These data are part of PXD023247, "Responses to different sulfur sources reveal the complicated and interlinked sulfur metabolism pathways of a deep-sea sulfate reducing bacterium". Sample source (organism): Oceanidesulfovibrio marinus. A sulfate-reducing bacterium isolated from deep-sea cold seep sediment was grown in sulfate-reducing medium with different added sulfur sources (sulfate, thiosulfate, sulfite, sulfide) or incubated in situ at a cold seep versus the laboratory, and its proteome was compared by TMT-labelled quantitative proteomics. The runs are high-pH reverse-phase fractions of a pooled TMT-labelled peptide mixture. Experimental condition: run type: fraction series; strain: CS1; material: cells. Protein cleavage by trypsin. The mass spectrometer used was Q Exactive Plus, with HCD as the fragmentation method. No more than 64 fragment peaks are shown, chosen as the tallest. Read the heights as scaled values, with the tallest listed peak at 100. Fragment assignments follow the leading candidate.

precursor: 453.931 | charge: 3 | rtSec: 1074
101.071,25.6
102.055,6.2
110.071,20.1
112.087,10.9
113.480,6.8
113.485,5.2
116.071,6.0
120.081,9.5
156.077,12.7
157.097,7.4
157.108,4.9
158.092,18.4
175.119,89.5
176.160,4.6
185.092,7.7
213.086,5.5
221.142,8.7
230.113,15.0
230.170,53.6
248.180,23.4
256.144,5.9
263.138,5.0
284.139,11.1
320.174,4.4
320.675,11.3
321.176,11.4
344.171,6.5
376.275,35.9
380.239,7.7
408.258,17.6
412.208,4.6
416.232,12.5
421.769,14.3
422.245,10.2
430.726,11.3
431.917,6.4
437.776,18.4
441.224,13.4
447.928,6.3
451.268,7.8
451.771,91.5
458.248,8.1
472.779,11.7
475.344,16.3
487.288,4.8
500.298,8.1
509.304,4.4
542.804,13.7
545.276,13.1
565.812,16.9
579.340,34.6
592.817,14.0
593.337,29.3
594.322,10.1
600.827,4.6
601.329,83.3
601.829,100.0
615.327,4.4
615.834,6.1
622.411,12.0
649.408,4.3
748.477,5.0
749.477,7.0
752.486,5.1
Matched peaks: y1 175.119 | y3 458.248 | y4++ 408.258 | y5++ 472.779 | b2 416.232 | b3 545.276 | b4++ 451.771 | b5++ 500.298 | b6++ 593.337 | y1-H2O 157.108 | y1-NH3 158.092 | y2-NH3 344.171 | y3-NH3 441.224 | prec-H2O+++ 447.928 | imm E 102.055 | imm R-NH3 112.087 | cleaved tag 230.170
Proposed peptide: [+229.1629]-GEEK[+229.1629]PWR
Confidence in the match: very high
Close rivals: none
PTMs: a TMT 6/10/11-plex tag on the N-terminus and a TMT 6/10/11-plex tag on K4
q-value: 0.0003
Protein: Glycerol-3-phosphate acyltransferase (plsY, A0A6M4XDK9)
Taxon: Oceanidesulfovibrio marinus
Observed mass: 1358.771 Da
Residues the ladder does not order: G1-E2